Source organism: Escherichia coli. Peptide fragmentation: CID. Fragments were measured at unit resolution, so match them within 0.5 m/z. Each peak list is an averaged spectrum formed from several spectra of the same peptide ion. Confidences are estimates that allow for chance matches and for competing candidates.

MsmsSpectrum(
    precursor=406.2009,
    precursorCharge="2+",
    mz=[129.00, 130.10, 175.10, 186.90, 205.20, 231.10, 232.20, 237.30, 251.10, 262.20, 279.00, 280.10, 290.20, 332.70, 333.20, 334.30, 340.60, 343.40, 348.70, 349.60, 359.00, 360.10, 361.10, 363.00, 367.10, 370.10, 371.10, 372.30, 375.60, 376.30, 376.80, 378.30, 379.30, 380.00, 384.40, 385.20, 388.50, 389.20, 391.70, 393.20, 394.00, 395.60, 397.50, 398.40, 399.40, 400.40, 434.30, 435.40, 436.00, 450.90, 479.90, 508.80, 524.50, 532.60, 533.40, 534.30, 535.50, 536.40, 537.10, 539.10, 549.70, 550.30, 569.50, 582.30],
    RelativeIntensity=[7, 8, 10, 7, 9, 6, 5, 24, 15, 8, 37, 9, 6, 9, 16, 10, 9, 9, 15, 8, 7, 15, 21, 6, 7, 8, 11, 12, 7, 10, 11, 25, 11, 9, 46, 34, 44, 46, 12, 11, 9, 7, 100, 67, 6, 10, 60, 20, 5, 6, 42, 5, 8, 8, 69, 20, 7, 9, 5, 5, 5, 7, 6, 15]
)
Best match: DYVTASR, probability 0.99
Monoisotopic mass: 810.3872 Da
Bond coverage: 6 of 6
Protein: Dipeptide transport system permease protein DppC (dppC, P0AEG1)
Species: Escherichia coli
Stretches of unproven order: none
Matched peaks:
175.10 y1
251.10 a2
262.20 y2
333.20 y3
348.70 y6^2+
378.30 b3
397.50 parent-H2O^2+
434.30 y4
435.40 y4 iso1
533.40 y5
534.30 y5 iso1
550.30 b5